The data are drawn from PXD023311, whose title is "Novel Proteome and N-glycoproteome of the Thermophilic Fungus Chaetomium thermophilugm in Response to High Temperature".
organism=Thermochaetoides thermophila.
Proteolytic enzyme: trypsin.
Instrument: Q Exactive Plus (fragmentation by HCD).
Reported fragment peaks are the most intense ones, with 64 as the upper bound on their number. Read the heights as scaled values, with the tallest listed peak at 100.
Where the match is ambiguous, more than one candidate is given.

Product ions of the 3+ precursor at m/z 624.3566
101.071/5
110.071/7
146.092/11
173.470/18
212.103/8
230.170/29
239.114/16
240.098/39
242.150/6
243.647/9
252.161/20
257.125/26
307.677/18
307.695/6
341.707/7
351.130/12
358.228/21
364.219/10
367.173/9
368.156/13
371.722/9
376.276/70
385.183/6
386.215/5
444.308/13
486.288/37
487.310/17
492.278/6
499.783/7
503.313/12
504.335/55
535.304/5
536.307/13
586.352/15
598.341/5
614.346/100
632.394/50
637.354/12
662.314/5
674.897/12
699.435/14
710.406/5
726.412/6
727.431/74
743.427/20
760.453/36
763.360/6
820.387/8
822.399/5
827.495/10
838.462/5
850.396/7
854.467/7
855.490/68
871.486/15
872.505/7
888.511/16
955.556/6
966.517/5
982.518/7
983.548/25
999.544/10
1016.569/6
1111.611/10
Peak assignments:
- 376.276: y1
- 504.335: y2
- 632.394: y3
- 760.453: y4
- 888.511: y5
- 1016.569: y6
- 358.228: b1
- 486.288: b2
- 614.346: b3
- 727.431: b4
- 855.490: b5
- 983.548: b6
- 1111.611: b7
- 487.310: y2-NH3
- 743.427: y4-NH3
- 871.486: y5-NH3
- 999.544: y6-NH3
- 710.406: b4-NH3
- 838.462: b5-NH3
- 966.517: b6-NH3
- 586.352: a3
- 699.435: a4
- 827.495: a5
- 955.556: a6
- 242.150: internal-QL
- 257.125: internal-QQ
- 385.183: internal-QQQ
- 101.071: Imm-Q
- 230.170: cleaved tag
Putative peptide: (tmt)-QQQLQQQQQQK(tmt), 0.99
Modified residues: a TMT 6/10/11-plex tag on the N-terminus and a TMT 6/10/11-plex tag on K11
Calculated monoisotopic mass: 1870.0427 Da
Matched intensity: 68%
From protein: 25S rRNA (adenine-N(1))-methyltransferase (RPR8, G0S8E7)
Residues: 182-192
Protein's organism: Chaetomium thermophilum
Observed mass: 1870.048 Da
Residues whose order the peaks leave open: none